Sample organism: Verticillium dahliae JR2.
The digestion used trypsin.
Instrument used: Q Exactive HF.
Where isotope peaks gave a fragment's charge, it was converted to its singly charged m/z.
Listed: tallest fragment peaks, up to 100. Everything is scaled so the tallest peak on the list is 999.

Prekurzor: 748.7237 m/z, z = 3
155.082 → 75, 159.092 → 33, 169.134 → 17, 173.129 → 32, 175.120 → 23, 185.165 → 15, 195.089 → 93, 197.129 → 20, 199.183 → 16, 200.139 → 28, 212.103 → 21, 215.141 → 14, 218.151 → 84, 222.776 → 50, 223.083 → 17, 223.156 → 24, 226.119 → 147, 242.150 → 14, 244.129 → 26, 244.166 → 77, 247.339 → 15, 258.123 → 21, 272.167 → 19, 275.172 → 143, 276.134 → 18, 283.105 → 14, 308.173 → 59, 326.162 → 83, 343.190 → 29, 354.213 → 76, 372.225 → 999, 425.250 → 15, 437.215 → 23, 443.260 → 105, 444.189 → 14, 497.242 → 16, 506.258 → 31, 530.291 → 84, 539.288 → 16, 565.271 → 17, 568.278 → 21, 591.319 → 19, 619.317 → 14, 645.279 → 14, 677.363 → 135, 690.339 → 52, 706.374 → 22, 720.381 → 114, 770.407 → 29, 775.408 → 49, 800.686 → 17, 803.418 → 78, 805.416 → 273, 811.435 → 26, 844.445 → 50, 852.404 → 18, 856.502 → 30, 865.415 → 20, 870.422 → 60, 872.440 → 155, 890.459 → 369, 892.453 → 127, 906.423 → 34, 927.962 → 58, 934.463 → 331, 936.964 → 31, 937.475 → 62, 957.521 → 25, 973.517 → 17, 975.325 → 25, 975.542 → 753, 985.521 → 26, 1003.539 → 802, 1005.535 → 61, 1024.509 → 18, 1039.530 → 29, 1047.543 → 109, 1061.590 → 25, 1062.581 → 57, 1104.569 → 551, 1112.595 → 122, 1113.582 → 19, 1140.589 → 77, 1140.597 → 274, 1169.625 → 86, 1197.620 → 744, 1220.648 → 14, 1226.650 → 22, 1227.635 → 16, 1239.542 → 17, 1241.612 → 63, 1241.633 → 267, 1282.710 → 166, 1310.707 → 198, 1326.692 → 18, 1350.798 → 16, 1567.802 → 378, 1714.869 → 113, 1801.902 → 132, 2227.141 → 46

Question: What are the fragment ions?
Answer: y2 218.151, y3 275.172, y4 372.225, y5 443.260, y6 530.291, y7 677.363, y9 805.416, y10 934.463, y11 1047.543, y12 1104.569, y13 1241.633, b2 343.190, b3 506.258, b5 690.339, b6 803.418, b7 890.459, b8 1003.539, b9 1140.597, b10 1197.620, b11 1310.707, b12²⁺ 720.381, b14 1567.802, b15 1714.869, b16 1801.902, b17²⁺ 936.964, y2-H2O 200.139, y4-H2O 354.213, b2-NH3 326.162, b7-H2O 872.440, b7-NH3²⁺ 437.215, b8-H2O 985.521, b14-H2O²⁺ 775.408, b16-H2O²⁺ 892.453, b17-H2O²⁺ 927.962, a8 975.542, a9 1112.595, a10 1169.625, a11 1282.710, PG internal 155.082, HG internal 195.089, APG internal 226.119, GAF internal 276.134, IHG internal 308.173, Imm-W 159.092

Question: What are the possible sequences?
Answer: WRYPSLSIHGIEGAFSAPGAK 0.98

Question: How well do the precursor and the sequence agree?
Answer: The calculated m/z is 748.7235, so the error is +0.2 ppm.

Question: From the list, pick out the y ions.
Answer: y2, y3, y4, y5, y6, y7, y9, y10, y11, y12 and y13.